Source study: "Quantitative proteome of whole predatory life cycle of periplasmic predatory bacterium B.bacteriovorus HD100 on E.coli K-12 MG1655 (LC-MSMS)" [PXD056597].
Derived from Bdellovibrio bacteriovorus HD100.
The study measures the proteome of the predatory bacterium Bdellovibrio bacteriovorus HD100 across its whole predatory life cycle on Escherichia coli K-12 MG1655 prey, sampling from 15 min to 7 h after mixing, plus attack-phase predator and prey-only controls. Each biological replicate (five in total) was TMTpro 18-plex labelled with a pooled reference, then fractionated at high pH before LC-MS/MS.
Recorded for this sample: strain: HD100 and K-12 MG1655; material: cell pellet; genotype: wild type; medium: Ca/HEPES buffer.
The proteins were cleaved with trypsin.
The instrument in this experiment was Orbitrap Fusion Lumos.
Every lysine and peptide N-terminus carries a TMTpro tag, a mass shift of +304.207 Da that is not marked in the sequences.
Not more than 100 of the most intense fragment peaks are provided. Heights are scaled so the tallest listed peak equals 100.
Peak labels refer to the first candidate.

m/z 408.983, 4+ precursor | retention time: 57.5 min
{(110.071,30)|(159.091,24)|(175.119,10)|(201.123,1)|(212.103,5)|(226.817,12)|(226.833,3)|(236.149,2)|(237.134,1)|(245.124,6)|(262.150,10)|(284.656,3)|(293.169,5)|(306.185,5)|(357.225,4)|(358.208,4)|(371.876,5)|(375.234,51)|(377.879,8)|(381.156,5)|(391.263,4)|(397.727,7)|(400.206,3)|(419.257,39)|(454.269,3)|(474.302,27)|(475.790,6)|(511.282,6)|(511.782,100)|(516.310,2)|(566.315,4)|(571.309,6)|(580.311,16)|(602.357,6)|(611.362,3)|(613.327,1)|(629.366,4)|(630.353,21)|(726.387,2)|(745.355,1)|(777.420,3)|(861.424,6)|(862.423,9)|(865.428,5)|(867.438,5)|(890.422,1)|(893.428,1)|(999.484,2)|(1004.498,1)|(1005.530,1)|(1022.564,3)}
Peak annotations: 175.119 is y1, 262.150 is y2, 375.234 is y3, 474.302 is y4, 611.362 is y5, 306.185 is y5 2+, 726.387 is y6, 397.727 is b4 2+, 454.269 is b5 2+, 1022.564 is b6, 511.782 is b6 2+, 580.311 is b7 2+, 245.124 is y2-NH3, 357.225 is y3-H2O, 358.208 is y3-NH3, 777.420 is b4-NH3, 1005.530 is b6-NH3, 571.309 is b7-H2O 2+, 201.123 is int. LS, 237.134 is int. HV, 110.071 is H immonium
Sequence: FRGELDHVLSR (99%)
Mods: only the fixed ones; Molecular formula: C66[13C]7H118N20[15N]2O20; Theoretical neutral mass: 1631.9068 Da; Explained intensity: 59%; Bond coverage: 7 of 10; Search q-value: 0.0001; Source protein: Ribonuclease R (vacB, Q6MQN7); Protein's organism: Bdellovibrio bacteriovorus; Order taken from the database: F1-E4